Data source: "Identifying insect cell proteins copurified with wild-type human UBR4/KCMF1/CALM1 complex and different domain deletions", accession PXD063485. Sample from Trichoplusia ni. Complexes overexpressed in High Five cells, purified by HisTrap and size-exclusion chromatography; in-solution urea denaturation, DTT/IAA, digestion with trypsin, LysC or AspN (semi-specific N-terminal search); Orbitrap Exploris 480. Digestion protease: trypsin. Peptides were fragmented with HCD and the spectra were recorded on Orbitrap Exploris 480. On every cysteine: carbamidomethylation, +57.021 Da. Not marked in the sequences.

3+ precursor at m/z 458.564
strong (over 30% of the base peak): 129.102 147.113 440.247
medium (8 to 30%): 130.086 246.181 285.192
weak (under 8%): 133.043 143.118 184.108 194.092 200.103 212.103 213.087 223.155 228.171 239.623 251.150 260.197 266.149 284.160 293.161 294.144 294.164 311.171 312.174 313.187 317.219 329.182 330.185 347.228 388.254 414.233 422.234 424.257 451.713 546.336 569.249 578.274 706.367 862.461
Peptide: HLTCGVCGRVSK
Posterior probability: 98%
Monoisotopic mass: 1372.6704 Da
Cleavages seen: 6 of 11
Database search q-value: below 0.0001
Protein: Zinc finger protein Xfin-like (LOC113492953, A0A7E5VE32)
Protein positions: 748-759
Organism: Trichoplusia ni
Order not fixed by the main ion series: H1-L2, T3-C4, G8-S11
Annotation: y1 147.113 | y5 546.336 | y6 706.367 | y8 862.461 | b2 251.150 | b5 569.249 | y1-H2O 129.102 | y1-NH3 130.086 | a2 223.155 | C(cam) immonium 133.043